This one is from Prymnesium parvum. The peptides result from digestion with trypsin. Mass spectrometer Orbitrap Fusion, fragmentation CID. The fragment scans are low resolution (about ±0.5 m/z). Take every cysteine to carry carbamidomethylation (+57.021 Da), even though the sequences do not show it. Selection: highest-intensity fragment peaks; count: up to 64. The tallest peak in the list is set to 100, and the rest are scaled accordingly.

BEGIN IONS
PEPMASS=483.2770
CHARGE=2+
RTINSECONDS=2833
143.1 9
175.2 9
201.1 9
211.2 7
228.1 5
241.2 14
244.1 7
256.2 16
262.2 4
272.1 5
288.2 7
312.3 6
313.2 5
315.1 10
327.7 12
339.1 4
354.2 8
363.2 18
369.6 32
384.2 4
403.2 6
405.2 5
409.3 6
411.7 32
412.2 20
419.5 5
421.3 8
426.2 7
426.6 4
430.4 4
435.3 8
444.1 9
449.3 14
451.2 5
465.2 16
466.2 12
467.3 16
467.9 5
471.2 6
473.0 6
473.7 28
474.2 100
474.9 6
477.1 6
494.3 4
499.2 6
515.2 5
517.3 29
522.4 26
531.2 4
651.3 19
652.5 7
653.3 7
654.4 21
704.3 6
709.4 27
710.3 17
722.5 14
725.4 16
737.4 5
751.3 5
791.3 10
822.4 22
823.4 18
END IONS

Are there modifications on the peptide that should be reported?
No, there is none to report.

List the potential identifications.
ISSRSFLR
Conf.: 0.99

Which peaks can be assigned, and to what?
175.2  y1
435.3  y3
522.4  y4
201.1  b2
444.1  b4
531.2  b5
791.3  b7
426.2  b4-H2O
474.2  precursor-H2O 2+

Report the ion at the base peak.
The ion observed at m/z 474.2 is precursor-H2O 2+. It represents the whole peptide after loss of water.

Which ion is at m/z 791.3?
m/z 791.3 is assigned as b7, that is, the first 7 residues (ISSRSFL), charge 1+.